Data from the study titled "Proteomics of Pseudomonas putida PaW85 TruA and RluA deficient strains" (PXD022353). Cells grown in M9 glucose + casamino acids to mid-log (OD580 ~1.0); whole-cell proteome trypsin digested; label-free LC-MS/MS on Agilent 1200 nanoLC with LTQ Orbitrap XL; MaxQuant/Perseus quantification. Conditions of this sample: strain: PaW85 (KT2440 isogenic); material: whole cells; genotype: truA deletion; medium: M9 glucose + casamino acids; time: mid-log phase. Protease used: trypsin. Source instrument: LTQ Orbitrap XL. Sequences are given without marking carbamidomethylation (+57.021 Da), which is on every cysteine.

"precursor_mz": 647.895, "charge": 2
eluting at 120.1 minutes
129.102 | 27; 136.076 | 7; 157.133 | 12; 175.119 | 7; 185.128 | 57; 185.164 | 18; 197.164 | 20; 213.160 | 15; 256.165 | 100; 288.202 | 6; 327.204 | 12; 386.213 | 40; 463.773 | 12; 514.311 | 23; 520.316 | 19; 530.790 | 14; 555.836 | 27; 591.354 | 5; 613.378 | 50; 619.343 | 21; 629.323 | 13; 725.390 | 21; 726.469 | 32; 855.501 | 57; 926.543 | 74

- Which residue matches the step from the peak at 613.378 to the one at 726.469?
  Observed 113.091, residue mass 113.084, matched to leucine or isoleucine (L/I).

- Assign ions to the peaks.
  175.119 [y1], 386.213 [y3], 514.311 [y4], 613.378 [y5], 726.469 [y6], 855.501 [y7], 926.543 [y8], 463.773 [y8(2+)], 520.316 [y9(2+)], 555.836 [y10(2+)], 591.354 [y11(2+)], 185.128 [b2], 256.165 [b3], 157.133 [a2], 185.164 [internal-IV-CO], 213.160 [internal-IV], 327.204 [internal-AALA]

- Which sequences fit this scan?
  {"LAALAEIVKPNR": "99%"}

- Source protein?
  Ribosome-binding ATPase YchF (ychF, Q88PX9), residues 51 to 62.

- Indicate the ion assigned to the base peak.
  m/z 256.165 is assigned as b3, that is, the first 3 residues (LAA), charge 1+.